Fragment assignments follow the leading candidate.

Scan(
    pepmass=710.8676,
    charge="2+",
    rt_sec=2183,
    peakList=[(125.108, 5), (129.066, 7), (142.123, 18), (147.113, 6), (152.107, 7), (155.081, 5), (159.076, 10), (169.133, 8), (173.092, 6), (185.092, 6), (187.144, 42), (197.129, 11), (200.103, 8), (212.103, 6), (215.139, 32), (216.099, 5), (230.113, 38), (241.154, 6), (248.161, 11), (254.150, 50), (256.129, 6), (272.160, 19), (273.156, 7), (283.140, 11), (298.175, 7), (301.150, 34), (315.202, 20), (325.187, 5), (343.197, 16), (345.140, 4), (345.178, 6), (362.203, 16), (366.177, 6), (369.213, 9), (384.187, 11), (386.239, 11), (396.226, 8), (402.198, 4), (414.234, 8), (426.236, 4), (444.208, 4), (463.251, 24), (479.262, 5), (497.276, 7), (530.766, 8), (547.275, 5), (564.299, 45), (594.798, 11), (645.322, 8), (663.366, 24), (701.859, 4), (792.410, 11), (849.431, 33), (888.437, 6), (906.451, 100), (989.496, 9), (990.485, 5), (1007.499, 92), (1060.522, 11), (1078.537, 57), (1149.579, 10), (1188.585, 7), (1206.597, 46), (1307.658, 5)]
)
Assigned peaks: 147.113: y1, 248.161: y2, 362.203: y3, 463.251: y4, 564.299: y5, 663.366: y6, 792.410: y7, 849.431: y8, 906.451: y9, 1007.499: y10, 1078.537: y11, 1149.579: y12, 1206.597: y13, 215.139: b2, 272.160: b3, 343.197: b4, 414.234: b5, 345.178: y3-NH3, 547.275: y5-NH3, 888.437: y9-H2O, 989.496: y10-H2O, 1060.522: y11-H2O, 530.766: y11-H2O²⁺, 1188.585: y13-H2O, 594.798: y13-H2O²⁺, 645.322: y14-H2O²⁺, 197.129: b2-H2O, 254.150: b3-H2O, 325.187: b4-H2O, 396.226: b5-H2O, 497.276: b6-H2O, 187.144: a2, 315.202: a4, 386.239: a5, 701.859: prec-H2O²⁺, 129.066: internal GA, 155.081: internal AT-H2O, 159.076: internal TG, 173.092: internal AT, 200.103: internal GAA, 212.103: internal TGA-H2O, 216.099: internal TN, 230.113: internal TGA, 301.150: internal TGAA, 345.140: internal TGGE
Leading candidate: LTGAATGGEVTTNTK, almost certain, 99%
Mods: none
Precursor mass error: +0.1 ppm
Bonds covered: 13 of 14
Protein: Uncharacterized protein (CHLRE_09g406600v5, A8J7S1)
Species: Chlamydomonas reinhardtii
Precursor neutral mass: 1419.721 Da
Order not fixed by the main ion series: L1-T2

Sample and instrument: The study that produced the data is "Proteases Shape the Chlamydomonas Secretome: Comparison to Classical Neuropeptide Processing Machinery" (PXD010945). Species: Chlamydomonas reinhardtii. The sample: material: soluble secretome of mating gametes; extract: SDS-PAGE gel slice, tryptic digest. The peptides come from proteins digested with trypsin. Measurements were performed with Orbitrap Fusion as the instrument.